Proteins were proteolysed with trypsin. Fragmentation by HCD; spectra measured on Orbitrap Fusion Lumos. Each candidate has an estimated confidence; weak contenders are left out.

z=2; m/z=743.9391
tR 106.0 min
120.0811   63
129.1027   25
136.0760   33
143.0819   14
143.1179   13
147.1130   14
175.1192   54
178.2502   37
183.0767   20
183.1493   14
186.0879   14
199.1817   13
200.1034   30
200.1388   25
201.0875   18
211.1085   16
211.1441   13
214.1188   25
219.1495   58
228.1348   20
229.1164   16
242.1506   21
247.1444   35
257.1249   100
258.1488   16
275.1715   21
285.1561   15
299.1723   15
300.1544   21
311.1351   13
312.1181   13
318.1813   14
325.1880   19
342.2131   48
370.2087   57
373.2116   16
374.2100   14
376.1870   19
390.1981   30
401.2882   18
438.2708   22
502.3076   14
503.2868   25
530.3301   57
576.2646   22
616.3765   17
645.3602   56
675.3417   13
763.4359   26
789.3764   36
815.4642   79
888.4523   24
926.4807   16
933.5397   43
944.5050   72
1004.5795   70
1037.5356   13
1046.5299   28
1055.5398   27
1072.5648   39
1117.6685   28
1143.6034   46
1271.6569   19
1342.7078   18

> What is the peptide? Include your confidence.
{"AANLIAGIFLLDQK": "99%"}

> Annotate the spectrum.
120.0811 F immonium | 129.1027 y1-H2O | 143.0819 b2 | 147.1130 y1 | 242.1506 internal IAG | 257.1249 b3 | 258.1488 y2-NH3 | 275.1715 y2 | 299.1723 internal ANL | 318.1813 internal GIF | 342.2131 a4 | 370.2087 b4 | 390.1981 y3 | 503.2868 y4 | 763.4359 y6 | 933.5397 y8 | 1004.5795 y9 | 1117.6685 y10

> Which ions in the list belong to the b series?
b2, b3 and b4.